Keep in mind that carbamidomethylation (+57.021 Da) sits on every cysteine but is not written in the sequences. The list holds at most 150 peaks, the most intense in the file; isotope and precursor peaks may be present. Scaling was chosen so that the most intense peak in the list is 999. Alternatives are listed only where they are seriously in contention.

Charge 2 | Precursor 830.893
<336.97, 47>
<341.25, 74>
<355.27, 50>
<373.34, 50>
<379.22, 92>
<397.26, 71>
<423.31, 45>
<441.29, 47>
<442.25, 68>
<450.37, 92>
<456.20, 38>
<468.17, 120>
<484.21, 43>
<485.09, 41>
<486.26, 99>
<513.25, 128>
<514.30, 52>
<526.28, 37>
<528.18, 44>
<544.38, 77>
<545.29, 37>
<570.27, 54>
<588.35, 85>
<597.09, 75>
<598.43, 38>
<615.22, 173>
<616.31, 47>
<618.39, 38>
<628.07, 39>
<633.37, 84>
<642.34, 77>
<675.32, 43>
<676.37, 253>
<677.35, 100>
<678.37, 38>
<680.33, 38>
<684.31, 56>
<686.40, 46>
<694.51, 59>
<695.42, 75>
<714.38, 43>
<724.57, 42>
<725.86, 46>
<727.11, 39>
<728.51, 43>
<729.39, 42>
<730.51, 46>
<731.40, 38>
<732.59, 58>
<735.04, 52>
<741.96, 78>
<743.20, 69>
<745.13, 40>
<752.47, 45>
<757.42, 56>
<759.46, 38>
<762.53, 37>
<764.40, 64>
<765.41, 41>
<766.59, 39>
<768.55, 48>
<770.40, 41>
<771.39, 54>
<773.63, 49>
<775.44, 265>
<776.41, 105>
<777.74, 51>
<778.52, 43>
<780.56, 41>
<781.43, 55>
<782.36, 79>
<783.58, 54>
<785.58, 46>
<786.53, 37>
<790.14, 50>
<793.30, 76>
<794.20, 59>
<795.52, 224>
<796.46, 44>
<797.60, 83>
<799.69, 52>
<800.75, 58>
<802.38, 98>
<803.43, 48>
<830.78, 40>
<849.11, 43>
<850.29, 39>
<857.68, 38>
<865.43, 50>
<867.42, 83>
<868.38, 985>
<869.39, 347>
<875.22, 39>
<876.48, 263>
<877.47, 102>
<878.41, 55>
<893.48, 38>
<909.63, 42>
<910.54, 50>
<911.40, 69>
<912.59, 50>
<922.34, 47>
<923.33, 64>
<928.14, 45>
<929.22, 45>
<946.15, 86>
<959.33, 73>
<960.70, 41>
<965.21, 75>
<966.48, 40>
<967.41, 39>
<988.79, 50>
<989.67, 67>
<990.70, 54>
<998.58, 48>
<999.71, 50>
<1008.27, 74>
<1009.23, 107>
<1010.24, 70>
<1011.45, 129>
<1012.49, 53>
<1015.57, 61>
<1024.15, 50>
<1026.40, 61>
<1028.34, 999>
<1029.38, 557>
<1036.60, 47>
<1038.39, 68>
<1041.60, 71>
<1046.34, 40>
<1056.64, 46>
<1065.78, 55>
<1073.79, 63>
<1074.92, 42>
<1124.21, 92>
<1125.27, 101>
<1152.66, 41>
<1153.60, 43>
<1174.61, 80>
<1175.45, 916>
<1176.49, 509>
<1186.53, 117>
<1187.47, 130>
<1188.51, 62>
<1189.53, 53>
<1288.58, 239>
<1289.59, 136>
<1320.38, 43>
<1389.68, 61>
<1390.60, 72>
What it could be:
#1 ASLTLFCPEEGDWK[+8.0142] 0.99
Mods: a heavy SILAC label on K14; Theoretical neutral mass: 1659.7694 Da; Explained intensity: 49%; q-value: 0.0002; Neutral mass: 1659.771 Da
Labelled peaks: y2 = 341.25; y3 = 456.20; y4 = 513.25; y5 = 642.34; y6 = 771.39; y7 = 868.38; y8 = 1028.34; y9 = 1175.45; y9++ = 588.35; y10 = 1288.58; y11 = 1389.68; y13++ = 795.52; b5 = 486.26; b6 = 633.37; b7 = 793.30; y8-NH3 = 1011.45; b4-H2O = 355.27; b5-H2O = 468.17; b6-H2O = 615.22; b7-H2O = 775.44; b11-H2O = 1187.47; y4 isotope = 514.30; b6-H2O isotope = 616.31; b7-H2O isotope = 776.41; y7 isotope = 869.39; y8-NH3 isotope = 1012.49; y8 isotope = 1029.38; y9 isotope = 1176.49; b11-H2O isotope = 1188.51; y10 isotope = 1289.59

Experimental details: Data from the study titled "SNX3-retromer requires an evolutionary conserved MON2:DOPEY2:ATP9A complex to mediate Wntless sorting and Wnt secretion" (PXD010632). The sample material stems from Homo sapiens. Sample details: strain: RPE-1; material: cell lysate; extract: GFP nanotrap immunoprecipitation; silac channels: GFP (light), GFP-SNX3 (medium), GFP-SNX12 (heavy). The proteins were cleaved with trypsin. The spectra come from LTQ Orbitrap Velos, and fragmentation was by CID. Fragment masses are of low resolution, good to about 0.5 m/z.